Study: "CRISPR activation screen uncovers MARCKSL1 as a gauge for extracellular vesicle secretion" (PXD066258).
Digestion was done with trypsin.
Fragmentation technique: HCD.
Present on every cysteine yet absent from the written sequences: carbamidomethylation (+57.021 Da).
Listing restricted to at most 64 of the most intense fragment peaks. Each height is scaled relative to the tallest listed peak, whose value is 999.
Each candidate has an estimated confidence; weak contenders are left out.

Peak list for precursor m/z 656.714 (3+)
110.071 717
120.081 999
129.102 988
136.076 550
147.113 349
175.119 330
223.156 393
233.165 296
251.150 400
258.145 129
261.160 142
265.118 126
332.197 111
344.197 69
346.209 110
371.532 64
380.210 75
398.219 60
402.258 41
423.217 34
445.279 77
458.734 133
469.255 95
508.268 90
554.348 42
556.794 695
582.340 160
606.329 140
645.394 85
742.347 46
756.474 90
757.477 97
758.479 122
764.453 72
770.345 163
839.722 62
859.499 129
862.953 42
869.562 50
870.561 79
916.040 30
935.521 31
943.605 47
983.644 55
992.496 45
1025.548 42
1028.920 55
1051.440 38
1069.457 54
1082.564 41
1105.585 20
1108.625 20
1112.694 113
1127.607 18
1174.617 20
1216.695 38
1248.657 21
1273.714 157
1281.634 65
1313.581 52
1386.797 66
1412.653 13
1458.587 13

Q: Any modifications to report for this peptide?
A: No.

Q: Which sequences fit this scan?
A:
1. HLFAILGGSEGKLTVVAQK [firm, 99%]

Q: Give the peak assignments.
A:
- 110.071: immonium H
- 120.081: immonium F
- 129.102: y_1-H2O
- 147.113: y_1
- 223.156: a_2
- 233.165: internal LF-CO
- 251.150: b_2
- 258.145: y_2-NH3
- 261.160: internal LF
- 332.197: internal LFA
- 346.209: y_3
- 380.210: b_3-H2O
- 398.219: b_3
- 445.279: y_4
- 469.255: b_4
- 554.348: a_5
- 582.340: b_5
- 645.394: y_6
- 758.479: y_7
- 859.499: y_17^2+
- 916.040: y_18^2+
- 1025.548: b_10
- 1082.564: b_11
- 1216.695: y_12
- 1273.714: y_13
- 1386.797: y_14

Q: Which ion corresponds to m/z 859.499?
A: mz=859.499; ion=y_17^2+; description=the last 17 residues (FAILGGSEGKLTVVAQK), charge 2+